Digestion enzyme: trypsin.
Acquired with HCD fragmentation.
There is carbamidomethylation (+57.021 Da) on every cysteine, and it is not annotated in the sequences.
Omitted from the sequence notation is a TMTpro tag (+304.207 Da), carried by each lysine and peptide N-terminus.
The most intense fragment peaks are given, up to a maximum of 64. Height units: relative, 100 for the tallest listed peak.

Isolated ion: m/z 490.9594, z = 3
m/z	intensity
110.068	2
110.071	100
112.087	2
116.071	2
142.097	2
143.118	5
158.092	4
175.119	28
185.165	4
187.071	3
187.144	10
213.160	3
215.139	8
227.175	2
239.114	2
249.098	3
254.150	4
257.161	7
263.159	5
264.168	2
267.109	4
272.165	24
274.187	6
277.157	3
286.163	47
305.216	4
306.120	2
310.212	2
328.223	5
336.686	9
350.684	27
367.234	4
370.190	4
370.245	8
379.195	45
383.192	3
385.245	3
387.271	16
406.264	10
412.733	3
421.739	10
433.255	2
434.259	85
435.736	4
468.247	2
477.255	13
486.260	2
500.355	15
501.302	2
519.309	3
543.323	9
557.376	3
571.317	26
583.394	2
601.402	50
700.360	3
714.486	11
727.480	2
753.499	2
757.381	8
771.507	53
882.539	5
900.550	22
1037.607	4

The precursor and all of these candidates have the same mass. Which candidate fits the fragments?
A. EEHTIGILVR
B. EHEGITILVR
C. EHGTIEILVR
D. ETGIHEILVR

EHEGITILVR, option B.

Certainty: almost certain, 99%
Annotated peaks: immonium H (110.071); immonium R-NH3 (112.087); y1-NH3 (158.092); y1 (175.119); int(LV-CO) (185.165); int(EG) (187.071); int(IT-CO) (187.144); int(LV) (213.160); int(IT) (215.139); int(IL) (227.175); int(HE-CO) (239.114); int(HE-H2O) (249.098); y2-NH3 (257.161); int(HE) (267.109); y2 (274.187); b2-H2O^2+ (277.157); b2^2+ (286.163); intact tag (305.216); int(ITI-H2O) (310.212); int(ITI) (328.223); b3^2+ (350.684); b4-H2O^2+ (370.190); y3-NH3 (370.245); b4^2+ (379.195); int(GITI) (385.245); y3 (387.271); a1 (406.264); b1 (434.259); b5^2+ (435.736); b6-H2O^2+ (477.255); b6^2+ (486.260); y4 (500.355); y9^2+ (519.309); a2 (543.323); b2 (571.317); y5-H2O (583.394); y5 (601.402); b3 (700.360); y6 (714.486); y7-H2O (753.499); b4 (757.381); y7 (771.507); y8-H2O (882.539); y8 (900.550); y9 (1037.607)